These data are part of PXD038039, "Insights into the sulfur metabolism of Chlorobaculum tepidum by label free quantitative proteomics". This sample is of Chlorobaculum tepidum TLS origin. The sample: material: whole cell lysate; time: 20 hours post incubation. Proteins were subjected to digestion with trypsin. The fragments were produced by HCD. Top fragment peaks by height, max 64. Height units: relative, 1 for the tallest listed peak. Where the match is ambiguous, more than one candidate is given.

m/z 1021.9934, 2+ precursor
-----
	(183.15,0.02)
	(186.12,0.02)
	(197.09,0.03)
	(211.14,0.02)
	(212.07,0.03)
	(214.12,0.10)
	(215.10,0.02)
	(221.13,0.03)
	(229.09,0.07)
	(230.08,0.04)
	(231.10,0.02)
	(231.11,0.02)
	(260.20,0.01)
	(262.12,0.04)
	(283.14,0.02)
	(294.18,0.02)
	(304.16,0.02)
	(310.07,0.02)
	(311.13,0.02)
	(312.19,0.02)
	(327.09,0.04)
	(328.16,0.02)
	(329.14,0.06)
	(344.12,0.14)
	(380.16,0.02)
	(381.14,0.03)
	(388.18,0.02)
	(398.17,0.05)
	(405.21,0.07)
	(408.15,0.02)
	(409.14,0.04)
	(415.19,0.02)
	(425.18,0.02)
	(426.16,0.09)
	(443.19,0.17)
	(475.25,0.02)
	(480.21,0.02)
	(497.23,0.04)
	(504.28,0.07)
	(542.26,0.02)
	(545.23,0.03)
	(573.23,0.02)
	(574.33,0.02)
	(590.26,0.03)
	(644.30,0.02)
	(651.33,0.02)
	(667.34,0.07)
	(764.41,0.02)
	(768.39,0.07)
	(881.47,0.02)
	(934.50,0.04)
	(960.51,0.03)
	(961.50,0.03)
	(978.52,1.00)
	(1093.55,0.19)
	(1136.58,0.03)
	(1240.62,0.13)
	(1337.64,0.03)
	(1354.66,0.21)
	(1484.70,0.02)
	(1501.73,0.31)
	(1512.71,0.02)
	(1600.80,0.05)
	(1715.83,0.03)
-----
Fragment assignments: 304.16 -> y2 +ER; 405.21 -> y3 +T; 504.28 -> y4 +V; 667.34 -> y5 +Y; 768.39 -> y6 +T; 881.47 -> y7 +L; 978.52 -> y8 +P; 1093.55 -> y9 +D; 1240.62 -> y10 +F; 1354.66 -> y11 +N; 1501.73 -> y12 +F; 1600.80 -> y13 +V; 1715.83 -> y14 +D; 214.12 -> b2 +VN; 328.16 -> b3 +N; 443.19 -> b4 +D; 542.26 -> b5 +V; 388.18 -> y3-17; 960.51 -> y8-18; 961.50 -> y8-17; 1337.64 -> y11-17; 1484.70 -> y12-17; 197.09 -> b2-17; 311.13 -> b3-17; 425.18 -> b4-18; 426.16 -> b4-17; 186.12 -> a2; 415.19 -> a4; 183.15 -> PL-28 internal; 211.14 -> PL internal; 215.10 -> DV internal; 229.09 -> NN internal; 230.08 -> ND internal; 231.10 -> TE internal; 262.12 -> FN internal; 294.18 -> PLT-18 internal; 312.19 -> PLT internal; 329.14 -> NDV internal; 344.12 -> NND internal; 475.25 -> PLTY internal; 574.33 -> PLTYV internal
ID: VNNDVFNFDPLTYVTER
Probability: 0.99
Mods: none
Formula: C92H135N23O30
Monoisotopic mass: 2041.9745 Da
Explained intensity: 85%
Cleavages seen: 14 of 16
Protein: Heterodisulfide reductase, subunit A/hydrogenase, delta subunit, putative (CT0867, Q8KE25)
Protein positions: 75-91
Protein's organism: Chlorobaculum tepidum
Observed mass: 2041.972 Da
Residues the ladder does not order: V1-N2, E16-R17